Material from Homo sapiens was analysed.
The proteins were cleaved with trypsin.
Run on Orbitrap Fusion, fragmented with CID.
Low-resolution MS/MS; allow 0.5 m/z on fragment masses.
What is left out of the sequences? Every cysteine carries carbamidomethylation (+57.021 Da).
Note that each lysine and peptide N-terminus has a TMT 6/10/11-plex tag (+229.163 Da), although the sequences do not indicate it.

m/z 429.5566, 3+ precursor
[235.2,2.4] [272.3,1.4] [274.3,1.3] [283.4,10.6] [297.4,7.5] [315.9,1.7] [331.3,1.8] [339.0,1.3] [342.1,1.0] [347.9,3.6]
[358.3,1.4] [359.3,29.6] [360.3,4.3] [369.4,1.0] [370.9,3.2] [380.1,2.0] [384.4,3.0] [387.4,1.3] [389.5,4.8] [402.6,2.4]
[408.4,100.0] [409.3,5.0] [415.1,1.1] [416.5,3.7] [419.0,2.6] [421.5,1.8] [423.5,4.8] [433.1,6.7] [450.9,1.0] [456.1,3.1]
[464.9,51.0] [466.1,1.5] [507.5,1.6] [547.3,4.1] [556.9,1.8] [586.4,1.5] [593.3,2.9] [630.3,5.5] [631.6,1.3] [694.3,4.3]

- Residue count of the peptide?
  8 residues in total.

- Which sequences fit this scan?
  1) EPHM[Oxidation]CLVR (99%)

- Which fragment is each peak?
  547.3 y4; 694.3 y5; 347.9 y5^2; 416.5 y6^2; 464.9 y7^2; 359.3 b1; 593.3 b3; 370.9 b4^2; 360.3 b1 M+1